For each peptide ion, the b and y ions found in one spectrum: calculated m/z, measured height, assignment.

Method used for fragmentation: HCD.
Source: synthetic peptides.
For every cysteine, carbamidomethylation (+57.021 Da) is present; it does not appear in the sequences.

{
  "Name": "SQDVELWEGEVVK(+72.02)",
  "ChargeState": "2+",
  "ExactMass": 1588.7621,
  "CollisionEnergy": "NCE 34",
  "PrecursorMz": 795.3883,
  "ms2": {"216.0979": [100, "b2"], "331.1248": [90, "b3"], "430.1932": [21, "b4"], "732.3774": [16, "y6"], "918.4567": [50, "y7"], "1031.5408": [26, "y8"], "1160.5834": [32, "y9"], "1374.6787": [47, "y11"]}
}

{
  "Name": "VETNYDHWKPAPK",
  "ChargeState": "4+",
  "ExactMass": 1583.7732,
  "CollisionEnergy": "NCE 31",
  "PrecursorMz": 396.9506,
  "ms2": {"147.1128": [63, "y1"], "206.6314": [17, "y4^2"], "229.1183": [41, "b2"], "244.1656": [100, "y2"], "270.6788": [6, "y5^2"], "288.5011": [5, "y7^3"], "326.8434": [1, "y8^3"], "363.7185": [10, "y6^2"], "412.2554": [68, "y4"], "419.2121": [8, "y10^3"], "432.2480": [41, "y7^2"], "452.8947": [17, "y11^3"], "489.7614": [39, "y8^2"], "540.3504": [17, "y5"], "571.2931": [94, "y9^2"], "607.2722": [1, "b5"], "628.3146": [69, "y10^2"], "671.3148": [2, "b11^2"], "678.8384": [15, "y11^2"], "726.4297": [20, "y6"], "863.4886": [1, "y7"], "978.5156": [3, "y8"]}
}

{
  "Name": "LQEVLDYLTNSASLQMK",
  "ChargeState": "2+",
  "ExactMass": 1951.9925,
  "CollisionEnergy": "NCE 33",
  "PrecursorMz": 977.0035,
  "ms2": {"147.1128": [54, "y1"], "242.1499": [100, "b2"], "278.1533": [27, "y2"], "371.1925": [86, "b3"], "470.2609": [27, "b4"], "606.3279": [26, "y5"], "979.4877": [60, "y9"], "1092.5718": [29, "y10"]}
}